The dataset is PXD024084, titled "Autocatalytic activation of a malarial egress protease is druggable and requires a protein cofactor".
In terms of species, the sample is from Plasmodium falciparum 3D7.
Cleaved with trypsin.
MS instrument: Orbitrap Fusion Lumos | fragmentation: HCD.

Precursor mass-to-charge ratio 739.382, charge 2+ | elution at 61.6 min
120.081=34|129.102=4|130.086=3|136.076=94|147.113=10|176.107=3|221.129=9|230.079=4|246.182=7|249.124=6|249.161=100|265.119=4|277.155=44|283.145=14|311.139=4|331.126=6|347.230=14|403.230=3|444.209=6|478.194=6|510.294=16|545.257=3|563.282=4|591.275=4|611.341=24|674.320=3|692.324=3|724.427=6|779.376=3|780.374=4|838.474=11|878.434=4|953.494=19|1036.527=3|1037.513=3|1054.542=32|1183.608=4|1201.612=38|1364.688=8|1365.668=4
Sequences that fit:
1. IYFTDNITYTVK, probability 99%
PTMs: none; Formula: C70H104N14O21; Calculated mass: 1476.7500 Da; Backbone bonds with an ion: 11 of 11; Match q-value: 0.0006; Protein match: Merozoite surface protein MSA180 (PF3D7_1014100, Q8IJQ4); Protein positions: 1157-1168; Cleavage: one end was not made by the enzyme; Stretches of unproven order: none
Fragment annotation:
120.081	imm. F
129.102	y1-H2O
130.086	y1-NH3
136.076	imm. Y
147.113	y1
221.129	internal-FT-CO
230.079	internal-DN
246.182	y2
249.124	internal-FT
249.161	a2
265.119	internal-TY
277.155	b2
283.145	internal-YF-CO
311.139	internal-YF
331.126	internal-TDN
347.230	y3
444.209	internal-TDNI
478.194	internal-FTDN
510.294	y4
611.341	y5
724.427	y6
838.474	y7
953.494	y8
1036.527	y9-H2O
1037.513	y9-NH3
1054.542	y9
1183.608	y10-H2O
1201.612	y10
1364.688	y11